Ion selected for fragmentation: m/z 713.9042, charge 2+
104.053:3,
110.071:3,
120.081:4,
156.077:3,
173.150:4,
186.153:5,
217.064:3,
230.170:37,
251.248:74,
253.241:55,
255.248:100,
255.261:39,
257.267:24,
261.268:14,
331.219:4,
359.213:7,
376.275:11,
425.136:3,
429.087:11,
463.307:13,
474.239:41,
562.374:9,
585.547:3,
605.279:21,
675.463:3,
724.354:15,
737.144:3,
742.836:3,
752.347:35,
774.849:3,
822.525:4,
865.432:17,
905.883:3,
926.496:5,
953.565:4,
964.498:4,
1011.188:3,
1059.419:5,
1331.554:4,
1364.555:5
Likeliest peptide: (+229.16)-EDMFIVSK(+229.16) (almost certain)
Modified residues: a TMT 6/10/11-plex tag on the N-terminus and a TMT 6/10/11-plex tag on K8
Precursor error: -0.3 ppm
Share of listed intensity explained: 38%
Bond coverage: 7 of 7
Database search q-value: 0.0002
Precursor neutral mass: 1425.794 Da
Peak identities: 104.053: imm. M, 120.081: imm. F, 230.170: whole tag, 331.219: a1, 359.213: b1, 376.275: y1, 463.307: y2, 474.239: b2, 562.374: y3, 605.279: b3, 675.463: y4, 724.354: a4, 752.347: b4, 822.525: y5, 865.432: b5, 953.565: y6, 964.498: b6

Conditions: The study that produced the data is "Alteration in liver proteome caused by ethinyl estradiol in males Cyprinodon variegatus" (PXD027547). This sample is of Cyprinodon variegatus origin. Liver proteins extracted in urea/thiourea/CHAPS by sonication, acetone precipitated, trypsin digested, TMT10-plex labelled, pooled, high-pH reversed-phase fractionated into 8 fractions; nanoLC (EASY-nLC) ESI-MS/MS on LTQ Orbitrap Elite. Sample details: run type: fraction series; material: liver; sex: male; TMT mix: 5 ethinyl estradiol 100 ng/L pools and 5 solvent control (DMSO) pools; time: 7 days exposure. The peptides come from proteins digested with trypsin. What were the spectra measured on? LTQ Orbitrap Elite.